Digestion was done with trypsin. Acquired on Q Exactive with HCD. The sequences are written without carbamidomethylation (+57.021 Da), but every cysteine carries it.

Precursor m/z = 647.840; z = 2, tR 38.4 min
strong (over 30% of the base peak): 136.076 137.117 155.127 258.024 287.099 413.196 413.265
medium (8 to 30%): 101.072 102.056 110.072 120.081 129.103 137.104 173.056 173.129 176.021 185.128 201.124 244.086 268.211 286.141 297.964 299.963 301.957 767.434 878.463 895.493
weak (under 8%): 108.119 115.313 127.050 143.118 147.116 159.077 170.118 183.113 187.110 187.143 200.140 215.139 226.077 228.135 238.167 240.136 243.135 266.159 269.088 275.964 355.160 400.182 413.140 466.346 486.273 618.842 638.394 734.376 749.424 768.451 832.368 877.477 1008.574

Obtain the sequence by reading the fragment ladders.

From precursor m/z 647.840 and charge 2+, the neutral mass comes to 1293.665 Da.

The y series is read from the C-terminus and starts from water plus a proton (19.018):
y1 155.127: +136.109 = K(+8.01)
y2 268.211: +113.084 = L/I
y4 466.346: +198.135 = a mass that would fit V + V
y6 638.394: +172.048 = possibly D + G (order not shown)
y7 767.434: +129.040 = E
y8 895.493: +128.059 = Q
y9 1008.574: +113.081 = L/I
Delta (MH+ - last y): 286.10 = a gap that this step does not resolve

b series, N-terminal residue first, counted from a proton (1.007):
b2 173.056: +172.049 = possibly D + G (order not shown)
b3 287.099: +114.043 = N
b4 400.182: +113.083 = L/I

Reading, N- to C-terminus: (172.049 Da)NLQE(172.048 Da)(198.135 Da)LK(+8.01) (unresolved stretches are given as masses). I and L are not distinguished.

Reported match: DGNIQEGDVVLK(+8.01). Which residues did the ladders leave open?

172.049: DG, 172.048 by calculation
172.048: GD, 172.048 by calculation
198.135: VV, 198.137 by calculation
Total: 1293.666 Da calculated, 1293.665 Da from the precursor.

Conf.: 99%
Identified fragments: [(101.072, "immonium Q"), (102.056, "immonium E"), (137.117, "y1-H2O"), (155.127, "y1"), (173.056, "b2"), (268.211, "y2"), (269.088, "b3-H2O"), (287.099, "b3"), (400.182, "b4"), (466.346, "y4"), (638.394, "y6"), (749.424, "y7-H2O"), (767.434, "y7"), (877.477, "y8-H2O"), (878.463, "y8-NH3"), (895.493, "y8"), (1008.574, "y9")]